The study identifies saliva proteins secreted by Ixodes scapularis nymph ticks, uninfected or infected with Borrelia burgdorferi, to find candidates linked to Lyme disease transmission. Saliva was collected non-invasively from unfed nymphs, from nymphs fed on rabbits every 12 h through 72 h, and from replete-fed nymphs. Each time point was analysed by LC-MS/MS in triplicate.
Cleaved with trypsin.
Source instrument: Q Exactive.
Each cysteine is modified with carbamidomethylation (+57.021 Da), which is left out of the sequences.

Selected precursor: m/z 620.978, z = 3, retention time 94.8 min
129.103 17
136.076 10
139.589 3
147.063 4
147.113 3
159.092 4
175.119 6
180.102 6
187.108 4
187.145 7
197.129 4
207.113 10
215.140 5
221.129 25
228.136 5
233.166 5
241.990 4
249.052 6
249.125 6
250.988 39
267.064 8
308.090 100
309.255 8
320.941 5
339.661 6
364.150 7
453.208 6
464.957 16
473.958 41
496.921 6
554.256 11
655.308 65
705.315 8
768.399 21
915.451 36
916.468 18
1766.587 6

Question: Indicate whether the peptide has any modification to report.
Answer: No, there is none to report.

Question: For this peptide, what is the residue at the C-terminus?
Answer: The residue is arginine (R).

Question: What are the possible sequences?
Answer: TFDVQNLQFITTYDR [confident, 99%]

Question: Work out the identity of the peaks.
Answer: 136.076 is Imm-Y, 175.119 is y_1, 221.129 is a_2, 249.125 is b_2, 364.150 is b_3, 453.208 is y_3, 554.256 is y_4, 655.308 is y_5, 705.315 is b_6, 768.399 is y_6, 915.451 is y_7

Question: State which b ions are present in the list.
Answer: b2, b3 and b6.

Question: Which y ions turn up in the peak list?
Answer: y1, y3, y4, y5, y6 and y7.

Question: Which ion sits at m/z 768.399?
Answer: m/z 768.399 is assigned as y_6, that is, the last 6 residues (ITTYDR), charge 1+.

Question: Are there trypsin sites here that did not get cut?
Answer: The peptide contains none.